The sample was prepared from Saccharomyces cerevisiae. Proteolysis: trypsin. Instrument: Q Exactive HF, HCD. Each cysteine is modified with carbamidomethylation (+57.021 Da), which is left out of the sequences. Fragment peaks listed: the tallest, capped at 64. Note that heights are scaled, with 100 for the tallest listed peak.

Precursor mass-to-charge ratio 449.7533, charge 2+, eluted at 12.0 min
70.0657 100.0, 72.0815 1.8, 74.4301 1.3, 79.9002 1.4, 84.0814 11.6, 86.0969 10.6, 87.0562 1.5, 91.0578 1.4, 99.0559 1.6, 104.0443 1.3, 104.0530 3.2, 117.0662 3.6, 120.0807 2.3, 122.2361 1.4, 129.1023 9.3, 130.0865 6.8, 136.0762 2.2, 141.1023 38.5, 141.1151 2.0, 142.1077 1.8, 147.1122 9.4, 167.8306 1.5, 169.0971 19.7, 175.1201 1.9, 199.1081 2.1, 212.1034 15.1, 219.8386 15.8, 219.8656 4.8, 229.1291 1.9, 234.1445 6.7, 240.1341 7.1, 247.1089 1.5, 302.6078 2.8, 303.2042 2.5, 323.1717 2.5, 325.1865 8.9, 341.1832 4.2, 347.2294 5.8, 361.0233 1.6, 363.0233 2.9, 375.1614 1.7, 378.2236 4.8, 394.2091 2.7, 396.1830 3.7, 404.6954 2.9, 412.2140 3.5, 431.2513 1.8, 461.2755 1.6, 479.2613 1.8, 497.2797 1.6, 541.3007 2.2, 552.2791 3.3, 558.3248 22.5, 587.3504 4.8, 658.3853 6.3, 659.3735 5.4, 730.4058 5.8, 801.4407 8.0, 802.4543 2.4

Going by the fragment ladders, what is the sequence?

Precursor m/z 449.7533, charge 2+, neutral mass 897.492 Da.

y-ion ladder, read starting at the C-terminus, from H2O plus a proton (19.018):
y1 147.1122: +128.0944 = K
y2 234.1445: +87.0323 = S
y3 347.2294: +113.0849 = L/I
y4 461.2755: +114.0461 = N
y5 558.3248: +97.0493 = P
y6 659.3735: +101.0487 = T
y7 730.4058: +71.0323 = A
y8 801.4407: +71.0349 = A
Gap between the last y ion and the whole peptide (MH+): 97.06 = P

The b ladder begins at 1.007 (a proton) and is read from the N-terminus:
b2 169.0971: +168.0898 = possibly A + P
b3 240.1341: +71.0370 = A
b4 341.1832: +101.0491 = T
b6 552.2791: +211.0959 = possibly N + P
Remainder from the last b ion to MH+ minus water: 328.21 = residues not identified by this step

The matched peptide reads PAATPNLSK and has a calculated mass of 897.492 Da. The mass differences alone cannot distinguish L from I.

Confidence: 0.99
Annotated peaks: 147.1122 y1 | 234.1445 y2 | 347.2294 y3 | 461.2755 y4 | 558.3248 y5 | 659.3735 y6 | 730.4058 y7 | 801.4407 y8 | 169.0971 b2 | 240.1341 b3 | 341.1832 b4 | 552.2791 b6 | 129.1023 y1-H2O | 130.0865 y1-NH3 | 541.3007 y5-NH3 | 323.1717 b4-H2O | 141.1023 a2 | 199.1081 internal TP | 212.1034 internal PN | 325.1865 internal PNL | 70.0657 immonium P | 84.0814 immonium K-NH3 | 86.0969 immonium L/I | 87.0562 immonium N | 142.1077 a2 iso1